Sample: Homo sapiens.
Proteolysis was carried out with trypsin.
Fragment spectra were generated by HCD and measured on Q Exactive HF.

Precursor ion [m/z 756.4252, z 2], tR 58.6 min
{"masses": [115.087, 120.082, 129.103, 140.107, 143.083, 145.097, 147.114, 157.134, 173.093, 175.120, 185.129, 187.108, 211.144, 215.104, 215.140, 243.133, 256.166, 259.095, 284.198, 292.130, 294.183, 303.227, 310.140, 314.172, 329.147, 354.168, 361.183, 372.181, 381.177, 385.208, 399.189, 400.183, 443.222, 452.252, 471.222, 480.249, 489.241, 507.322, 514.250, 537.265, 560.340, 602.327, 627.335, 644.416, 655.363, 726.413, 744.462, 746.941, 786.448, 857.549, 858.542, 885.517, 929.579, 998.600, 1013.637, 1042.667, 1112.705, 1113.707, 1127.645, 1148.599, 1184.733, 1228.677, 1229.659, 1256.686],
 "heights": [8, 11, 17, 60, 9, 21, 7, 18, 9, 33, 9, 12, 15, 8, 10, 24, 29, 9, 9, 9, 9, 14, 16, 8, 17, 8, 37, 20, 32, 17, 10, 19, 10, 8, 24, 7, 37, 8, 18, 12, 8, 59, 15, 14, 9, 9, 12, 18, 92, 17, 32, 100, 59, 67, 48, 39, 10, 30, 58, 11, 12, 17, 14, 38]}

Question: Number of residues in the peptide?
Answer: The peptide has 13 residues.

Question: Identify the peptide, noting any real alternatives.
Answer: AALEELVK(+56.03)LQGER
Assignment confidence: 0.90

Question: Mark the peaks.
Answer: 885.517 y7 | 786.448 y6 | 998.600 y8 | 602.327 y5 | 1127.645 y9 | 1256.686 y10 | 361.183 y3 | 489.241 y4 | 175.120 y1 | 256.166 b3 | 243.133 int(LE) | 514.250 b5 | 157.134 int(AL-CO) | 385.208 b4 | 627.335 b6 | 215.140 int(LE-CO) | 259.095 int(EE) | 185.129 int(AL) | 284.198 int(VK(+56.03)) | 143.083 b2 | 115.087 a2 | 314.172 int(ALE)